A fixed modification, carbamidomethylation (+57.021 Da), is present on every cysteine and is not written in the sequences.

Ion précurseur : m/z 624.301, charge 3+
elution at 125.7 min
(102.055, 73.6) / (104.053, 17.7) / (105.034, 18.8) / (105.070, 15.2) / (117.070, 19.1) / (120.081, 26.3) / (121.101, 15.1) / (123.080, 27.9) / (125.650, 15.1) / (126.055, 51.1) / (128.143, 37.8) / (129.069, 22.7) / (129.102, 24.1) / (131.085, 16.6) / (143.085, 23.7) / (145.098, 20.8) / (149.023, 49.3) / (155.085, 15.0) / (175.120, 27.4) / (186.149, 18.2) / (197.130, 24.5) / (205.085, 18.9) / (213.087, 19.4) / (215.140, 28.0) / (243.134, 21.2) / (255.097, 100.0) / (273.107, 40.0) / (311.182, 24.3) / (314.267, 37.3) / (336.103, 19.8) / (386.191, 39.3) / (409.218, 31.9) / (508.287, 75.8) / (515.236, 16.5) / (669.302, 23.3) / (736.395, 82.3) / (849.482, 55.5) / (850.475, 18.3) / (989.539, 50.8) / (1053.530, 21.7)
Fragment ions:
y1 +R 175.120
y3 +FS 409.218
y4 +V 508.287
y6 +ID 736.395
y7 +I 849.482
y9 +GM[Oxidation] 1053.530
b2 +[Acetyl]-TE 273.107
b3 +L 386.191
b4 +E 515.236
y9-CH4SO 989.539
b2-H2O 255.097
b6-H2O 669.302
internal EL-CO 215.140
internal EL 243.134
internal MGM[Oxidation] 336.103
Imm-E 102.055
Imm-M 104.053
Imm-F 120.081
Candidates: {"[Acetyl]-TELETAMGM[Oxidation]IIDVFSR": 0.90, "[Acetyl]-TELETAM[Oxidation]GMIIDVFSR": 0.10}
These differ only in where the modification sits.
Formula: C80H131N19O28S2 | Intensity explained: 58% | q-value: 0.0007 | Protein match: Protein S100-P (S100P, P25815) | Protein positions: 2-17 | Precursor neutral mass: 1869.881 Da

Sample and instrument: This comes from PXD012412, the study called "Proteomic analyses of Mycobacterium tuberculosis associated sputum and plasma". Organisms in this study: Mycobacterium tuberculosis and Homo sapiens. Sample conditions: extract: FASP tryptic digest. Enzyme: trypsin. Fragmentation: HCD; instrument: Q Exactive.